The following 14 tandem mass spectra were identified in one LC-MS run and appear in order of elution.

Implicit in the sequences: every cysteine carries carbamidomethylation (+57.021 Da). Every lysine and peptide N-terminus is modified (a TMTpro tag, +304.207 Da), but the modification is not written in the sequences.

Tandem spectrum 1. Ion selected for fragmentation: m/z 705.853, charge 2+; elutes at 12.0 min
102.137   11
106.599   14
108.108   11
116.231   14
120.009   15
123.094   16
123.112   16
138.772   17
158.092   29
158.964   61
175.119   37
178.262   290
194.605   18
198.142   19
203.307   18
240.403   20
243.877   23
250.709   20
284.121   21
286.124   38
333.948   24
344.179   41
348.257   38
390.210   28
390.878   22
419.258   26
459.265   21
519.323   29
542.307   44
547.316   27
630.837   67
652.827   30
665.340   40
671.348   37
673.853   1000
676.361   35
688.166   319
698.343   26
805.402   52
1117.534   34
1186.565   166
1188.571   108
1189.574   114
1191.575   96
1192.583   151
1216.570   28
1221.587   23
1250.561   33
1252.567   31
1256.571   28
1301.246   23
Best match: NQEEM(ox)VAGGR
Estimated probability: 90%
Could also be: none found
Labelled peaks: 158.092: y1-NH3 | 175.119: y1 | 419.258: b1 | 459.265: y5 | 519.323: a2 | 542.307: y6-CH4SO | 547.316: b2 | 671.348: y7-CH4SO | 673.853: prec-CH4SO²⁺ | 676.361: b3 | 805.402: b4

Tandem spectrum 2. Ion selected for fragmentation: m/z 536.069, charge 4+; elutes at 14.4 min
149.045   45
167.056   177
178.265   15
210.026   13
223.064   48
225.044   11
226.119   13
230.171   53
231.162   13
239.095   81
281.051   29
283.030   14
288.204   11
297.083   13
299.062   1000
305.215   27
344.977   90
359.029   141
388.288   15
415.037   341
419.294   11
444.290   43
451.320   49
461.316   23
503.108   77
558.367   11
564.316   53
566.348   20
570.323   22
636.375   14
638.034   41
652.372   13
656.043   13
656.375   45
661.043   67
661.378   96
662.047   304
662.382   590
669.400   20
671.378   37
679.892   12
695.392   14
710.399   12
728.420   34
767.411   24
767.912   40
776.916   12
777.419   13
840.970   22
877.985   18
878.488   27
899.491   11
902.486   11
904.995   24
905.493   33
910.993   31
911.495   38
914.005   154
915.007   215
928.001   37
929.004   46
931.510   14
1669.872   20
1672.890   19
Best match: RPQPSGSKEDK
Estimated probability: 90%
Could also be: none found
Labelled peaks: 231.162: b1²⁺ | 305.215: tag ion | 451.320: y1 | 461.316: b1 | 558.367: b2 | 564.316: b10³⁺ | 566.348: y2 | 636.375: y6²⁺ | 669.400: b3-NH3 | 671.378: y7-NH3²⁺ | 679.892: y7²⁺ | 695.392: y3 | 728.420: y8²⁺ | 840.970: y10²⁺

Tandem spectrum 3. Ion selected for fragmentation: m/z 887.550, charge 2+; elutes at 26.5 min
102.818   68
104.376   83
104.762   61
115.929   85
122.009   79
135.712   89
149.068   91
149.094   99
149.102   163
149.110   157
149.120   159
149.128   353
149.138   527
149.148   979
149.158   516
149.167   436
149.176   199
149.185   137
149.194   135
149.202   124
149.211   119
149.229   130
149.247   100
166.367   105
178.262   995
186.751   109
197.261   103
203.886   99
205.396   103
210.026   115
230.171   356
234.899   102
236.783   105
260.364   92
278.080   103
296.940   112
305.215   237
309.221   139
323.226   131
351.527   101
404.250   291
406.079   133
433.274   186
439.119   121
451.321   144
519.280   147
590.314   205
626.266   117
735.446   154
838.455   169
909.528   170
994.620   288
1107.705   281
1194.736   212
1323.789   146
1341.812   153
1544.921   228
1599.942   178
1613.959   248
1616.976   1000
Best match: QKELSEK
Estimated probability: 85%
Could also be: none found
Labelled peaks: 305.215: tag ion | 433.274: b1 | 451.321: y1 | 909.528: y5 | 994.620: b3 | 1107.705: b4 | 1194.736: b5 | 1323.789: b6

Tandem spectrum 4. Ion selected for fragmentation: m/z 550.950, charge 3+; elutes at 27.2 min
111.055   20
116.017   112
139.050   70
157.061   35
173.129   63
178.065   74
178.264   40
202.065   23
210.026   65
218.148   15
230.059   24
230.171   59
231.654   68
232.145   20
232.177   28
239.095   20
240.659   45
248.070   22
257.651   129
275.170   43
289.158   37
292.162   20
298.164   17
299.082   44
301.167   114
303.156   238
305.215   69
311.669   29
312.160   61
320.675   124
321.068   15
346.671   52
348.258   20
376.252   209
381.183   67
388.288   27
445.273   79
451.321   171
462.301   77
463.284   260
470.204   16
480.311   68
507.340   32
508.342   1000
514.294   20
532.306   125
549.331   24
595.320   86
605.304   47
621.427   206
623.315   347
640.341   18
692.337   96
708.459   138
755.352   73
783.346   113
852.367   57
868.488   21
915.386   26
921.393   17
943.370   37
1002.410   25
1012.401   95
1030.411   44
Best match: ASCCCSLGK
Estimated probability: 99%
Could also be: none found
Labelled peaks: 230.059: SC-H2O internal | 248.070: SC internal | 305.215: tag ion | 321.068: CC internal | 348.258: a1 | 376.252: b1 | 445.273: b2-H2O | 451.321: y1 | 463.284: b2 | 508.342: y2 | 595.320: a3 | 605.304: b3-H2O | 621.427: y3 | 623.315: b3 | 708.459: y4 | 755.352: a4 | 783.346: b4 | 868.488: y5 | 915.386: a5 | 943.370: b5 | 1002.410: a6 | 1012.401: b6-H2O | 1030.411: b6

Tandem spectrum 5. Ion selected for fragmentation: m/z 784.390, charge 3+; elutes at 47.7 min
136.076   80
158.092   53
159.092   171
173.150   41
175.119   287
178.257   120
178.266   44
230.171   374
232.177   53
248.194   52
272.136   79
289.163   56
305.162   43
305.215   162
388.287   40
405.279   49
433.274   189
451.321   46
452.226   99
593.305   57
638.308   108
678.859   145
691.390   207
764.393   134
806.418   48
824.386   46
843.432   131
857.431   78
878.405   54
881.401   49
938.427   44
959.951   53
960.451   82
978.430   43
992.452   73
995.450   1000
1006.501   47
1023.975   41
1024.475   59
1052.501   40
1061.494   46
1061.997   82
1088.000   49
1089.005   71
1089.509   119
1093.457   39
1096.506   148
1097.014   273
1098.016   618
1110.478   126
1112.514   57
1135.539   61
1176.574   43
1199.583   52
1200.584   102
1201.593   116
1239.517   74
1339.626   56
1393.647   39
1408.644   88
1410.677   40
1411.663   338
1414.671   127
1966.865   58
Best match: QCSKEDGGGWWYNR
Estimated probability: 99%
Could also be: none found
Labelled peaks: 136.076: Imm-Y | 158.092: y1-NH3 | 159.092: Imm-W | 175.119: y1 | 272.136: y2-NH3 | 289.163: y2 | 305.215: tag ion | 405.279: a1 | 433.274: b1 | 452.226: y3 | 593.305: b2 | 638.308: y4 | 678.859: b6²⁺ | 764.393: b9²⁺ | 824.386: y5 | 857.431: b10²⁺ | 881.401: y6 | 938.427: y7 | 959.951: y13²⁺ | 960.451: y13²⁺ iso1 | 978.430: y8-NH3 | 995.450: y8 | 1093.457: y9-NH3 | 1110.478: y9 | 1239.517: y10

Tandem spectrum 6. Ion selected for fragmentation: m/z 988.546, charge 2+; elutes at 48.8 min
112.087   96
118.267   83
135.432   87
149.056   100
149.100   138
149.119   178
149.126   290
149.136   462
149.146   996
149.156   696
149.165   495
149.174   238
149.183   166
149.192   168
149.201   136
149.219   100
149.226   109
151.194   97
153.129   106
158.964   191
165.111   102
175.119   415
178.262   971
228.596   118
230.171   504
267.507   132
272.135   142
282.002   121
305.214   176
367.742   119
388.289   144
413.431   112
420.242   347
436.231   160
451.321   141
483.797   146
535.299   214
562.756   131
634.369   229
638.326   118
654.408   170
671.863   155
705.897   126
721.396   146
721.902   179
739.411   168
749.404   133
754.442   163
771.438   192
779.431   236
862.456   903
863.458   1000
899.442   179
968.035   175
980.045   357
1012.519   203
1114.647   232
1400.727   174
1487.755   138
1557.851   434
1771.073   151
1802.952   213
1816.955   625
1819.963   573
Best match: DFKDNNVVFNR
Estimated probability: 99%
Could also be: none found
Labelled peaks: 112.087: Imm-R-NH3 | 175.119: y1 | 272.135: y2-NH3 | 305.214: tag ion | 420.242: b1 | 436.231: y3 | 535.299: y4 | 634.369: y5 | 671.863: b6²⁺ | 721.396: b7²⁺ | 721.902: b7²⁺ iso1 | 862.456: y7 | 863.458: y7 iso1 | 980.045: prec-NH3²⁺ | 1114.647: b4

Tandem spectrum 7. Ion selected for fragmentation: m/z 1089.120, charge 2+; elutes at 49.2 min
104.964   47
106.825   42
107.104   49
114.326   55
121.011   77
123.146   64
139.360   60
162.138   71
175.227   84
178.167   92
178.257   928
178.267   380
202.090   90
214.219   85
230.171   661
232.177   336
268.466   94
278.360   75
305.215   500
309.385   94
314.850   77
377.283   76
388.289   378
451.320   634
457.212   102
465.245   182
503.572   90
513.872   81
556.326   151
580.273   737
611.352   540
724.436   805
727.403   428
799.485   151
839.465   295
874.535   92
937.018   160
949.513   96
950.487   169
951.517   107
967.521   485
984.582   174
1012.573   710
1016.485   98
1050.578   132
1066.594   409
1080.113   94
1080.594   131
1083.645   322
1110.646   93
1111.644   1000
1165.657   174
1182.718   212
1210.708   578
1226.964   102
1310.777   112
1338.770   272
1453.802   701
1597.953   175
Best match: CDKVVQDLCK
Estimated probability: 99%
Could also be: none found
Labelled peaks: 305.215: tag ion | 451.320: y1 | 465.245: b1 | 580.273: b2 | 611.352: y2 | 724.436: y3 | 727.403: b7²⁺ | 799.485: y8²⁺ | 839.465: y4 | 949.513: y5-H2O | 950.487: y5-NH3 | 967.521: y5 | 984.582: a3 | 1012.573: b3 | 1066.594: y6 | 1080.113: prec-H2O²⁺ | 1080.594: prec-NH3²⁺ | 1083.645: a4 | 1111.644: b4 | 1165.657: y7 | 1182.718: a5 | 1210.708: b5 | 1310.777: a6 | 1338.770: b6 | 1453.802: b7 | 1597.953: y8

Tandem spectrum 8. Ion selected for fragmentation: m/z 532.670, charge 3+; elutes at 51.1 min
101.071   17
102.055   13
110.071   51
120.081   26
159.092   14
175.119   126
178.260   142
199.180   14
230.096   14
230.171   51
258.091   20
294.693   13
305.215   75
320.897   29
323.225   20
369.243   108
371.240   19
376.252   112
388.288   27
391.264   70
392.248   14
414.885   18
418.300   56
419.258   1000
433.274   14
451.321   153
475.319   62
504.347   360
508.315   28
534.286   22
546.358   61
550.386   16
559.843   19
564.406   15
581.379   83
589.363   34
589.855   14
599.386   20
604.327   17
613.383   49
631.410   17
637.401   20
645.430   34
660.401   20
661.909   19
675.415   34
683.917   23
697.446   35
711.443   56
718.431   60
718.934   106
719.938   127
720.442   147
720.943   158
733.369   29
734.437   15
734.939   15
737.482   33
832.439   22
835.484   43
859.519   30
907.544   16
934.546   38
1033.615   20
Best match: LQVVDRPLPVR
Estimated probability: 99%
Could also be: none found
Labelled peaks: 101.071: Imm-Q | 175.119: y1 | 305.215: tag ion | 369.243: y6²⁺ | 371.240: y3 | 418.300: b1 | 508.315: b6²⁺ | 546.358: b2 | 581.379: y5 | 589.855: y10²⁺ | 613.383: b8²⁺ | 645.430: b3 | 661.909: b9²⁺ | 711.443: b10²⁺ | 737.482: y6 | 835.484: y7-NH3 | 859.519: b5 | 934.546: y8-NH3 | 1033.615: y9-NH3

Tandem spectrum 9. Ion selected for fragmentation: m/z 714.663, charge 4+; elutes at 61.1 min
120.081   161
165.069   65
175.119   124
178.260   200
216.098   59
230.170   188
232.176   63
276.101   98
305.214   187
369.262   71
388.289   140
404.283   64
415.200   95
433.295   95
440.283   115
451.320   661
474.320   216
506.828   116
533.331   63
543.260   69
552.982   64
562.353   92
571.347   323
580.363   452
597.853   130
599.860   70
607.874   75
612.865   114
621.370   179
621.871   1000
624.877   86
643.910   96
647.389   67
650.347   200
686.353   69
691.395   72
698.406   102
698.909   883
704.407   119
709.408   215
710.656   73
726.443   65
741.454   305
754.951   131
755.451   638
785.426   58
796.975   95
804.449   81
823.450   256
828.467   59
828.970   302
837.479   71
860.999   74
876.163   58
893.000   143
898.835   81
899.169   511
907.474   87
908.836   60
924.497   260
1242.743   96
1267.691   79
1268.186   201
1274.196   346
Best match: KQAEEVNAEWDKLNLR
Estimated probability: 90%
Could also be: none found
Labelled peaks: 175.119: y1 | 305.214: tag ion | 369.262: b1²⁺ | 433.295: b2²⁺ | 474.320: y5²⁺ | 533.331: b4²⁺ | 597.853: b5²⁺ | 624.877: y7²⁺ | 647.389: b6²⁺ | 704.407: b7²⁺ | 804.449: b9²⁺

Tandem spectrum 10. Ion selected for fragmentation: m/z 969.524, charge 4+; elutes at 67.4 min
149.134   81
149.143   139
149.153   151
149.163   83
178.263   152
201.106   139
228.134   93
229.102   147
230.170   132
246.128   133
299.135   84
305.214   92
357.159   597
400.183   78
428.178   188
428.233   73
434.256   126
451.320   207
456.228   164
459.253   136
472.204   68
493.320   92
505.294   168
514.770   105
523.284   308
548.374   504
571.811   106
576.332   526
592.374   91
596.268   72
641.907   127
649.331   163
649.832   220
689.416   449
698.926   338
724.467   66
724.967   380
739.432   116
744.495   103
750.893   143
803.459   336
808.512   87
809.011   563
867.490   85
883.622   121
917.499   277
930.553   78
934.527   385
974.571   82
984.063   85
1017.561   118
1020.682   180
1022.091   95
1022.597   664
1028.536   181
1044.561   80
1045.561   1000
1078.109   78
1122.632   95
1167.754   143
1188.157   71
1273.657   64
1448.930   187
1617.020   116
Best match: EAALNNQPMQVMAEPSNEPAPALFHKK
Estimated probability: 99%
Could also be: none found
Labelled peaks: 201.106: PM-CO internal | 228.134: LN internal | 229.102: PM internal | 299.135: PSN internal | 305.214: tag ion | 357.159: QPM internal | 428.178: EPSN internal | 434.256: b1 | 451.320: y1 | 456.228: PMQV internal | 505.294: b2 | 576.332: b3 | 596.268: PSNEPA internal | 689.416: b4 | 724.967: y7²⁺ | 803.459: b5 | 809.011: y9²⁺ | 883.622: y2 | 917.499: b6 | 930.553: y11²⁺ | 1017.561: a7 | 1020.682: y3 | 1022.597: y13²⁺ | 1028.536: b7-NH3 | 1045.561: b7 | 1078.109: y14-H2O²⁺ | 1122.632: y15²⁺ | 1167.754: y4 | 1188.157: y16²⁺ | 1273.657: b9 | 1448.930: y7 | 1617.020: y9

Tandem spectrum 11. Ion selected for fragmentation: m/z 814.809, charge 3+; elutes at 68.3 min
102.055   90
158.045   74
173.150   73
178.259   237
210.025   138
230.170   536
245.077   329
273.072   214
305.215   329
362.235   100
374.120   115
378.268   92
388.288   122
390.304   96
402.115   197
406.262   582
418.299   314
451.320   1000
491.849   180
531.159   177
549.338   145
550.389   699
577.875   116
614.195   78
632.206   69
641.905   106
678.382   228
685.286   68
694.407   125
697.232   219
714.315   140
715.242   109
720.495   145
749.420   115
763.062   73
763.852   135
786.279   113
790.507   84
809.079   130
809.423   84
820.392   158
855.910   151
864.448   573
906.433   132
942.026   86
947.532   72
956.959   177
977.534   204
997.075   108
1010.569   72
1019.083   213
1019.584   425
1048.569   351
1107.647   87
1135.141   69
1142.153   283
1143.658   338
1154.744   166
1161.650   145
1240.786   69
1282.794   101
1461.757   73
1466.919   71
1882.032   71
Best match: TPPTMEEILKNEK
Estimated probability: 90%
Could also be: none found
Labelled peaks: 102.055: Imm-E | 305.215: tag ion | 378.268: a1 | 406.262: b1 | 451.320: y1 | 694.407: y3 | 1010.569: y12-NH3²⁺ | 1019.083: y12²⁺ | 1019.584: y12²⁺ iso1

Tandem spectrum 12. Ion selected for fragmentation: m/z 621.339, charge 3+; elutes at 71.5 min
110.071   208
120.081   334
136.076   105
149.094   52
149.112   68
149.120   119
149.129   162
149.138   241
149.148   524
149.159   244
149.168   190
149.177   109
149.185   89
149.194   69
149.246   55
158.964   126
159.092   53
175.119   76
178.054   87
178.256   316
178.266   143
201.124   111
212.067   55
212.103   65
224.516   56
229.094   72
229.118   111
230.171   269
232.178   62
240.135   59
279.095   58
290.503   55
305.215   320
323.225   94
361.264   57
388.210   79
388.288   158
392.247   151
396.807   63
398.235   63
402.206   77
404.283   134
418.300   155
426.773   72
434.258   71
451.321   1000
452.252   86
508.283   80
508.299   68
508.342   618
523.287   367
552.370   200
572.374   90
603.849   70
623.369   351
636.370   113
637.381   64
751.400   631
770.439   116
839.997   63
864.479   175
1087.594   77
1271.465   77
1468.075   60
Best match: SMIDLNNFDGK
Estimated probability: 99%
Could also be: none found
Labelled peaks: 120.081: Imm-F | 305.215: tag ion | 392.247: b1 | 451.321: y1 | 508.342: y2 | 523.287: b2 | 623.369: y3 | 636.370: b3 | 751.400: b4 | 770.439: y4 | 864.479: b5

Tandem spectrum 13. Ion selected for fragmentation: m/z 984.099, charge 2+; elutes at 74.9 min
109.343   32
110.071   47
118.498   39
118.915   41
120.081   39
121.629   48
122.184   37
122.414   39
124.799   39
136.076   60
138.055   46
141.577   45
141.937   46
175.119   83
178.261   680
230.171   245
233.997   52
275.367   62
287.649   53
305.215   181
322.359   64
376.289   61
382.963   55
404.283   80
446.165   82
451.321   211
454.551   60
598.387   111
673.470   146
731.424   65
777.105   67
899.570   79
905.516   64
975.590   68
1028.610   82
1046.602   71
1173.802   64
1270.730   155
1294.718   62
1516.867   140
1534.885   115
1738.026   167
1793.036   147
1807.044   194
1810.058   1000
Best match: VLRPEELEVFK
Estimated probability: 99%
Could also be: none found
Labelled peaks: 120.081: Imm-F | 305.215: tag ion | 376.289: a1 | 404.283: b1 | 451.321: y1 | 598.387: y2 | 673.470: b3 | 899.570: b5 | 975.590: prec-NH3²⁺ | 1028.610: b6 | 1270.730: b8 | 1294.718: y8 | 1516.867: b10

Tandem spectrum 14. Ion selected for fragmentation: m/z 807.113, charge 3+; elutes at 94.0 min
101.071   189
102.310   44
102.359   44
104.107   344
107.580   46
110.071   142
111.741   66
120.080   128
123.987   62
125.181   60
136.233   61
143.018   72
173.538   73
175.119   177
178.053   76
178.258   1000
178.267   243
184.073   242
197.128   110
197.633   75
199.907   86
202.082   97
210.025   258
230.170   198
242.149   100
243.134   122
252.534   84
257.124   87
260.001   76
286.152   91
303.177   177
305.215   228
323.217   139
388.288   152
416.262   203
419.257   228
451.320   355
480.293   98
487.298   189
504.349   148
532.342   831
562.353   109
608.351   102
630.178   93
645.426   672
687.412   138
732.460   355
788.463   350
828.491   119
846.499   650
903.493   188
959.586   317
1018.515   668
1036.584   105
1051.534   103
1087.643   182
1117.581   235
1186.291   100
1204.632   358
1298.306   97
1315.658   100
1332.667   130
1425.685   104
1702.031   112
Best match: NLISNLQQSVDDTSLAIQR
Estimated probability: 99%
Could also be: none found
Labelled peaks: 101.071: Imm-Q | 175.119: y1 | 184.073: SN-H2O internal | 202.082: SN internal | 242.149: LQ internal | 257.124: QQ internal | 286.152: y2-NH3 | 303.177: y2 | 305.215: tag ion | 416.262: y3 | 419.257: b1 | 487.298: y4 | 504.349: a2 | 532.342: b2 | 645.426: b3 | 687.412: y6 | 732.460: b4 | 788.463: y7 | 828.491: b5-H2O | 846.499: b5 | 903.493: y8 | 959.586: b6 | 1018.515: y9 | 1087.643: b7 | 1117.581: y10 | 1315.658: y12-NH3 | 1332.667: y12

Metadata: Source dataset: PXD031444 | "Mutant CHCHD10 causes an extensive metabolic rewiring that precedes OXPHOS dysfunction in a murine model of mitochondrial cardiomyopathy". Source organism: Mus musculus. The study asks how mutant CHCHD10 drives metabolic rewiring and the mitochondrial integrated stress response in the heart before bioenergetic failure. Heart tissue from CHCHD10 knock-in mutant mice and wild-type controls was profiled by proteomics. The sample: material: heart. The protein sample was treated with trypsin for digestion. Fragment spectra were generated by HCD and measured on Orbitrap Fusion Lumos.